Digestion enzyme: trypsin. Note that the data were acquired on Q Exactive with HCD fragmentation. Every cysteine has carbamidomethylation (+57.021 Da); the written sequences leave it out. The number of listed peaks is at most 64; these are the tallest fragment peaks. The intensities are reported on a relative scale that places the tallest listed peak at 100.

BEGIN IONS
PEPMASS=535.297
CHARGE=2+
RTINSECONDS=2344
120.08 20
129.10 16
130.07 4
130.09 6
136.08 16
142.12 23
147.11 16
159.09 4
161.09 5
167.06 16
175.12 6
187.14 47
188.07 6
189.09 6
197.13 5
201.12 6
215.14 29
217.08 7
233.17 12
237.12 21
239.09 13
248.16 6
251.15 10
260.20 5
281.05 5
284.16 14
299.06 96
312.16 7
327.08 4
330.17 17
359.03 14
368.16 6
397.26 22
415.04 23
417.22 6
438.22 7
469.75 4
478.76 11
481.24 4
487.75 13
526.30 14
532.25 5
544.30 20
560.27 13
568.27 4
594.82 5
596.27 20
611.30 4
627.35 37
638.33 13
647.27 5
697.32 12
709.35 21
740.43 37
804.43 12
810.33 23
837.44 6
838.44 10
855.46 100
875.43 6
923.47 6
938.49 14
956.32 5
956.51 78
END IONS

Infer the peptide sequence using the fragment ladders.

The uncharged mass of the precursor at m/z 535.297 (2+) is 1068.579 Da.

In the y series, reading runs from the C-terminus and begins at water plus a proton (19.018):
y1 147.11: +128.09 = K
y2 260.20: +113.09 = L/I
y3 397.26: +137.06 = H
y4 526.30: +129.04 = E
y5 627.35: +101.05 = T
y6 740.43: +113.08 = L/I
y7 855.46: +115.03 = D
y8 956.51: +101.05 = T
What remains between the final y ion and the whole peptide (MH+)? 113.08 = L/I

In the b series, reading runs from the N-terminus and begins at a proton (1.007):
b2 215.14: +214.13 = possibly L/I + T
b3 330.17: +115.03 = D
b5 544.30: +214.13 = possibly L/I + T

The sequence assigned to this spectrum is ITDLTEHLK, and its computed mass is 1068.582 Da. Note that the steps do not separate L from I.

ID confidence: confident, 99%
Interpreted peaks:
y1-H2O+	129.10
y1-NH3+	130.09
y1+	147.11
a2+	187.14
TD-CO internal	189.09
b2-H2O+	197.13
b2+	215.14
TD internal	217.08
HL internal	251.15
y2+	260.20
b3-H2O+	312.16
b3+	330.17
TEH internal	368.16
y3+	397.26
y8-H2O++	469.75
y8++	478.76
LTEH internal	481.24
y4+	526.30
b5+	544.30
y5+	627.35
y6+	740.43
y7-H2O+	837.44
y7+	855.46
y8-H2O+	938.49
y8+	956.51